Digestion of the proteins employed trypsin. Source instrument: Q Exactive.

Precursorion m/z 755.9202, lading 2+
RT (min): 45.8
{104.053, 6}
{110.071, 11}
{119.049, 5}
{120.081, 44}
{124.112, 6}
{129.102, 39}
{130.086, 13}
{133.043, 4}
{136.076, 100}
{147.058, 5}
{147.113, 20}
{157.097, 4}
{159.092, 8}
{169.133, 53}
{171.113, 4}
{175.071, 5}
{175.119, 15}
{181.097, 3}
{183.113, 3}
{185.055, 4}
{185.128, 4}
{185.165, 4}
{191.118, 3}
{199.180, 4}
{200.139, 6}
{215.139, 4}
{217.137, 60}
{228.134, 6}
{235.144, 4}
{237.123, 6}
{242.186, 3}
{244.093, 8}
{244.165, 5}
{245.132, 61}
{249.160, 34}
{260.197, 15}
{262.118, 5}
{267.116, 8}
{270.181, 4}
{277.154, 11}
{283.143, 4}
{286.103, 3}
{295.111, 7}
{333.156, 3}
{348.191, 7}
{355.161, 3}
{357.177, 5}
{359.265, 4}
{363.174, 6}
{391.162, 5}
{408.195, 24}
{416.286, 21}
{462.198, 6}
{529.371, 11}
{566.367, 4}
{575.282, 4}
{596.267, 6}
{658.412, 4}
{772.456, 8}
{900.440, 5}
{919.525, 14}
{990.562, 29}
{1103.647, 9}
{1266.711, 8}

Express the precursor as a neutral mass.
1509.826 Da = 2 × (m/z − 1.00728).

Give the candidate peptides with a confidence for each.
  LMYIAFNEIGVLK (secure)

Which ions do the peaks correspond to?
imm. M at 104.053 | imm. F at 120.081 | y1-H2O at 129.102 | y1-NH3 at 130.086 | imm. Y at 136.076 | y1 at 147.113 | int(GV) at 157.097 | int(IG) at 171.113 | int(IA) at 185.128 | a2 at 217.137 | y2-H2O at 242.186 | int(NE) at 244.093 | b2 at 245.132 | int(YI-CO) at 249.160 | y2 at 260.197 | int(FN) at 262.118 | int(MY-CO) at 267.116 | int(IGV) at 270.181 | int(YI) at 277.154 | int(MY) at 295.111 | int(AFN) at 333.156 | int(YIA) at 348.191 | int(NEI) at 357.177 | y3 at 359.265 | int(FNE) at 391.162 | b3 at 408.195 | y4 at 416.286 | int(AFNE) at 462.198 | y5 at 529.371 | y6 at 658.412 | y7 at 772.456 | y8 at 919.525 | y9 at 990.562 | y10 at 1103.647 | y11 at 1266.711

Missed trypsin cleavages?
None were missed.

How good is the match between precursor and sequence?
Referenced to the computed m/z of 755.9205, the error is -0.4 ppm.